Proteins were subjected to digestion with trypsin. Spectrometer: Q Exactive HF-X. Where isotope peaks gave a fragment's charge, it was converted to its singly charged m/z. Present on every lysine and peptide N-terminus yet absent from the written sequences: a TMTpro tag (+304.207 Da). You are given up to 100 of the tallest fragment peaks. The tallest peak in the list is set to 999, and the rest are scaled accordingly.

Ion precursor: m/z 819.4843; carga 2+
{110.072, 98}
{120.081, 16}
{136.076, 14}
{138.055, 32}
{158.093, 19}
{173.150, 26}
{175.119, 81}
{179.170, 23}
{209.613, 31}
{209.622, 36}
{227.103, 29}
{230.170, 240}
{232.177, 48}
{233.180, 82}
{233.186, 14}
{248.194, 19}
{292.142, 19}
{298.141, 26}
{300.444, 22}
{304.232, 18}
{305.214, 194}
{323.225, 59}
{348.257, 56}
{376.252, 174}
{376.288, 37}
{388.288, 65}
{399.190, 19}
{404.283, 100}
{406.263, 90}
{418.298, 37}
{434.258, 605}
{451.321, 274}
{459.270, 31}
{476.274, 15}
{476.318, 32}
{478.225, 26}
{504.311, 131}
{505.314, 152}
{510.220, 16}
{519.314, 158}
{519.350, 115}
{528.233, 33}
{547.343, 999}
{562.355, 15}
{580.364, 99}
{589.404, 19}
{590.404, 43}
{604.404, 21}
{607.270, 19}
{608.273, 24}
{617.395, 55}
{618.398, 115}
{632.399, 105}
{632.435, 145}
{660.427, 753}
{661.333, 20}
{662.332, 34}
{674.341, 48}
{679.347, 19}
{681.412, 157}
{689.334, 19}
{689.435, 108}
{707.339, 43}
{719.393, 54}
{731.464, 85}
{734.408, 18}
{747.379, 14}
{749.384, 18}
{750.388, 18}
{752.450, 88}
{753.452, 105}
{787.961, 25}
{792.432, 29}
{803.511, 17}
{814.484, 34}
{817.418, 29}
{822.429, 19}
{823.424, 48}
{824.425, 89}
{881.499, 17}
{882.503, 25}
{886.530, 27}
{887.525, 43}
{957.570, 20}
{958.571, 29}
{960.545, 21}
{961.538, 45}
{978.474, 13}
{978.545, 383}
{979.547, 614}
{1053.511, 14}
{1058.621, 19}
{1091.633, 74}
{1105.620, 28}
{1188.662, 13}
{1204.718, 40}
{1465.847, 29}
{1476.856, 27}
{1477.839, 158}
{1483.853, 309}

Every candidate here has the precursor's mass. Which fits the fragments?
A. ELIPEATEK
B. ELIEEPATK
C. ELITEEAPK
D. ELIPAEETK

A, which is ELIPEATEK.

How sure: 99%
Fragment ions: 227.10 (internal-PE) | 298.14 (internal-PEA) | 305.21 (whole tag) | 399.19 (internal-PEAT) | 406.26 (a1) | 434.26 (b1) | 451.32 (y1) | 519.35 (a2) | 528.23 (internal-PEATE) | 547.34 (b2) | 562.36 (y2-18) | 580.36 (y2) | 632.44 (a3) | 660.43 (b3) | 681.41 (y3) | 752.45 (y4) | 881.50 (y5) | 886.53 (b5) | 978.55 (y6) | 1091.63 (y7) | 1204.72 (y8)